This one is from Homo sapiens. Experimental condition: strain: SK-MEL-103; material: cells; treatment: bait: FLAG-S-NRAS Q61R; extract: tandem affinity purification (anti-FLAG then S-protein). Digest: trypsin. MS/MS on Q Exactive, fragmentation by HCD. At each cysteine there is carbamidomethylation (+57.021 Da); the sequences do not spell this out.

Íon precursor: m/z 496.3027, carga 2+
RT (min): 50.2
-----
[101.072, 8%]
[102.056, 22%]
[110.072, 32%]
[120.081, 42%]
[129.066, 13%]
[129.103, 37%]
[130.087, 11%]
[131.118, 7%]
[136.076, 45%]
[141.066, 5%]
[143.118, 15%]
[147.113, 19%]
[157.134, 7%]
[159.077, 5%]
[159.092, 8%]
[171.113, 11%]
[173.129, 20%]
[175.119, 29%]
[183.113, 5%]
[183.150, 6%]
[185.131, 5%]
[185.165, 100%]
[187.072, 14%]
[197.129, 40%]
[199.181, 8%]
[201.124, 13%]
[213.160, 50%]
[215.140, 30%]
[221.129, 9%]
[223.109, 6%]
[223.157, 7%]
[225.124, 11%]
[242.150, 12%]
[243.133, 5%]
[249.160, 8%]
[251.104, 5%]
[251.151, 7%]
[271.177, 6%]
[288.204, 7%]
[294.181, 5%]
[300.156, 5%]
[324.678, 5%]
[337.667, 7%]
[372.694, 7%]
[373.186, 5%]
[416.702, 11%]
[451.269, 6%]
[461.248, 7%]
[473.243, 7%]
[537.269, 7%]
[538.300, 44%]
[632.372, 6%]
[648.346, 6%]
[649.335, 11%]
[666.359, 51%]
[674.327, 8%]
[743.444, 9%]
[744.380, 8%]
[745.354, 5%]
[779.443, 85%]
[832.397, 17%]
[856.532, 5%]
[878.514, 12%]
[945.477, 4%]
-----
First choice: LVIQSYIR
Certainty: probable, 85%
Other possibilities: IVLQSYLR - unlikely, 15%
Leucine and isoleucine cannot be told apart here.
Error: +4.7 ppm; Intensity explained: 47%; Bonds covered: 7 of 7; Stretches of unproven order: none
Explained peaks (first sequence): 185.17 [a2], 779.44 [y6], 666.36 [y5], 213.16 [b2], 136.08 [imm(Y)], 538.30 [y4], 175.12 [y1], 242.15 [int(IQ)], 878.51 [y7], 649.34 [y5-NH3], 101.07 [imm(Q)], 288.20 [y2], 648.35 [y5-H2O], 223.11 [int(SY-CO)], 271.18 [y2-NH3], 451.27 [y3], 251.10 [int(SY)], 324.68 [y5-H2O++]